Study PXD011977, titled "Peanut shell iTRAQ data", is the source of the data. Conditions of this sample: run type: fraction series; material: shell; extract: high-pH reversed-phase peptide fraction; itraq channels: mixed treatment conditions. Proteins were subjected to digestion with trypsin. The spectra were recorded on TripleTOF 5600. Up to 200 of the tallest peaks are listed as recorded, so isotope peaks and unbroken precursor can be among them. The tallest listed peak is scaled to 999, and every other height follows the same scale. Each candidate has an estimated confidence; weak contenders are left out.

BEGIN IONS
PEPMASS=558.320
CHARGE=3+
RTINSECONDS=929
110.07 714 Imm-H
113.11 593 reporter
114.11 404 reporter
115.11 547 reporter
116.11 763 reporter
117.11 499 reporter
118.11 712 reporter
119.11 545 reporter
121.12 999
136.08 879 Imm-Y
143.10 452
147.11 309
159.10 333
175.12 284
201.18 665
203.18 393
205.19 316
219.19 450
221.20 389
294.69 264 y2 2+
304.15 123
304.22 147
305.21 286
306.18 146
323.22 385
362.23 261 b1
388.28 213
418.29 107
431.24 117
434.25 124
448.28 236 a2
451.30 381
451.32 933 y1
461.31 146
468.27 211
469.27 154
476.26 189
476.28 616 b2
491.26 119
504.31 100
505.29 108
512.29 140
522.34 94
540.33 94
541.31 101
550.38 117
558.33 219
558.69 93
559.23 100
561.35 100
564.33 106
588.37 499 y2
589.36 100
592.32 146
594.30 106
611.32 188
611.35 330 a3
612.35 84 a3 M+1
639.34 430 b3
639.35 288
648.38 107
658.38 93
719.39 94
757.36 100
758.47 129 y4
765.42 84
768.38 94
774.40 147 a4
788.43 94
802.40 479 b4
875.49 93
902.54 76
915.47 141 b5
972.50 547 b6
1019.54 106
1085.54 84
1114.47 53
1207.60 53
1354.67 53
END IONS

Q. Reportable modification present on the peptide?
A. Affirmative: an iTRAQ 8-plex tag on the N-terminus and an iTRAQ 8-plex tag on K9.

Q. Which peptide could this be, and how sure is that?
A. (itraq8)-GNYYLGIHK(itraq8)
Confidence: firm
Also possible: n/a